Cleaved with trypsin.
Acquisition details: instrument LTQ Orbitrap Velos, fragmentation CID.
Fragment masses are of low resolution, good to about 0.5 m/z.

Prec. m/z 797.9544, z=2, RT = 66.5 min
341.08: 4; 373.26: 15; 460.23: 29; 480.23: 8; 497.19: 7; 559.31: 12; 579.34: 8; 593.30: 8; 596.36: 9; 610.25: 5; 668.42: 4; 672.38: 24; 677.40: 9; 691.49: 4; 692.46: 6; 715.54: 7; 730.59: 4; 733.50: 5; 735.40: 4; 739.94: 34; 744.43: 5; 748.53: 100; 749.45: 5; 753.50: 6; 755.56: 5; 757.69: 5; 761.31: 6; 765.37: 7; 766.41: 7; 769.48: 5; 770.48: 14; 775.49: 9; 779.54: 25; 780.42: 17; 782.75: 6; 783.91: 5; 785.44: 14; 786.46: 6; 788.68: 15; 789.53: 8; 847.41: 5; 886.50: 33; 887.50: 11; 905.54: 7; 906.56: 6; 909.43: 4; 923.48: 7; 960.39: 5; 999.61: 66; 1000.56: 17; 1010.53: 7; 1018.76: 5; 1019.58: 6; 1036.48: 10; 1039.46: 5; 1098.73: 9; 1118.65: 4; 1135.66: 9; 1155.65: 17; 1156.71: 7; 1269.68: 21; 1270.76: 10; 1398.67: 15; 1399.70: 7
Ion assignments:
y3	373.26
y4	460.23
y5	559.31
y6	672.38
y7	785.44
y8	886.50
y9	999.61
y10	1098.73
y11	1155.65
y12	1269.68
y13	1398.67
y14++	748.53
b5	497.19
b6	596.36
b9	923.48
b10	1036.48
b11	1135.66
b5-NH3	480.23
b6-NH3	579.34
b7-NH3	692.46
b9-H2O	905.54
b10-NH3	1019.58
b11-NH3	1118.65
y7 isotope	786.46
y8 isotope	887.50
y9 isotope	1000.56
y11 isotope	1156.71
y12 isotope	1270.76
y13 isotope	1399.70
Likeliest peptide: VPENGVLTILVSPEK
P(correct): 99%
Bond coverage: 12 of 14 | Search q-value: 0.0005 | Neutral mass: 1593.894 Da